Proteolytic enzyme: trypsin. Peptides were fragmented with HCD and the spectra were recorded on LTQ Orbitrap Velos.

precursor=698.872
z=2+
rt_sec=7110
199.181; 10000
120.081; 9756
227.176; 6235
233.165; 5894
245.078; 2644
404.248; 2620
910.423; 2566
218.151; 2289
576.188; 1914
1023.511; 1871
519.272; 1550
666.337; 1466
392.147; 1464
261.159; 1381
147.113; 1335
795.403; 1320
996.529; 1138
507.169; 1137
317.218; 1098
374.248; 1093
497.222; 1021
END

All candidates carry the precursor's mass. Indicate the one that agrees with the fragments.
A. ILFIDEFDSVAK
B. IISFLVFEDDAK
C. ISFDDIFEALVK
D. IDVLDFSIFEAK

Option A. Matched b and y fragment ions: 11 for A, 3 for B, 1 for C and 2 for D.

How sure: 99%
Ions assigned: {"199.181": "a2", "120.081": "imm F", "227.176": "b2", "233.165": "int. LF-28", "245.078": "int. DE", "404.248": "y4", "910.423": "y8", "218.151": "y2", "1023.511": "y9", "519.272": "y5", "666.337": "y6", "392.147": "int. DEF", "261.159": "int. LF", "147.113": "y1", "795.403": "y7", "317.218": "y3", "374.248": "b3"}